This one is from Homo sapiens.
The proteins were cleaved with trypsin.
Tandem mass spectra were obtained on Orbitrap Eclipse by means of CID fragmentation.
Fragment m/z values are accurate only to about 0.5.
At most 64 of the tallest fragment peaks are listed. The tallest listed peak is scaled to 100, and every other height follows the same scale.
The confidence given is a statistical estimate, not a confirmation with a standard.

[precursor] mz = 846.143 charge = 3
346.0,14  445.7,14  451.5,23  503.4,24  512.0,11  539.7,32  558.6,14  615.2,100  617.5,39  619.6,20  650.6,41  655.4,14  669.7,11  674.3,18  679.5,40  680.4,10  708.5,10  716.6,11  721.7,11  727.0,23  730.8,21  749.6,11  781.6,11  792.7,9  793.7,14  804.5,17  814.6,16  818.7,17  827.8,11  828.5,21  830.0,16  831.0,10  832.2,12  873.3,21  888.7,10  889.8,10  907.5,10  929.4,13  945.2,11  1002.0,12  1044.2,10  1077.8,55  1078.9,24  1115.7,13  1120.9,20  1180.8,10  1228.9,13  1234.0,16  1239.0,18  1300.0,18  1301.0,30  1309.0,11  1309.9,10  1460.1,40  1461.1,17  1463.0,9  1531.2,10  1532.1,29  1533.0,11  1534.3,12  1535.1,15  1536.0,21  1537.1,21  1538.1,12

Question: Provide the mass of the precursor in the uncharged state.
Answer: It comes to 2535.407 Da, via (m/z − 1.00728) × 3.

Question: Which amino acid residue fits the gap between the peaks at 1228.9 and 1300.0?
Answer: The two peaks differ by 71.1; this matches alanine (A), residue mass 71.0.

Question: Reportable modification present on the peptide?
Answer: Yes, it has a TMTpro tag on the N-terminus, carbamidomethylation on C11 and a TMTpro tag on K18.

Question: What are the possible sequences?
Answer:
  (tmtpro)-QAIVGDINIAC(cam)PGMLDLK(tmtpro): secure, 99%

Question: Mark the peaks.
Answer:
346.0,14[n/a]  445.7,14[n/a]  451.5,23[y1]  503.4,24[n/a]  512.0,11[n/a]  539.7,32[y7(2+)]  558.6,14[n/a]  615.2,100[b9(2+)]  617.5,39[b3]  619.6,20[y8(2+)]  650.6,41[b10(2+)]  655.4,14[n/a]  669.7,11[n/a]  674.3,18[n/a]  679.5,40[y3]  680.4,10[y3 iso1]  708.5,10[n/a]  716.6,11[b4]  721.7,11[b11-H2O(2+)]  727.0,23[n/a]  730.8,21[b11(2+)]  749.6,11[n/a]  781.6,11[n/a]  792.7,9[y4]  793.7,14[n/a]  804.5,17[n/a]  814.6,16[n/a]  818.7,17[n/a]  827.8,11[n/a]  828.5,21[n/a]  830.0,16[n/a]  831.0,10[n/a]  832.2,12[n/a]  873.3,21[b14(2+)]  888.7,10[b6]  889.8,10[n/a]  907.5,10[n/a]  929.4,13[n/a]  945.2,11[n/a]  1002.0,12[n/a]  1044.2,10[n/a]  1077.8,55[y7]  1078.9,24[y7 iso1]  1115.7,13[b8]  1120.9,20[n/a]  1180.8,10[n/a]  1228.9,13[b9]  1234.0,16[n/a]  1239.0,18[n/a]  1300.0,18[b10]  1301.0,30[n/a]  1309.0,11[y9]  1309.9,10[y9 iso1]  1460.1,40[b11]  1461.1,17[b11 iso1]  1463.0,9[n/a]  1531.2,10[n/a]  1532.1,29[n/a]  1533.0,11[n/a]  1534.3,12[n/a]  1535.1,15[n/a]  1536.0,21[y11]  1537.1,21[y11 iso1]  1538.1,12[n/a]

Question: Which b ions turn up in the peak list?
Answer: b3, b4, b6, b8, b9, b10, b11 and b14.

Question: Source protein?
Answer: Acyl-CoA-binding domain-containing protein 7 (ACBD7, Q8N6N7), residues 35 to 52.

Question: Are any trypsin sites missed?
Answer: The peptide contains none.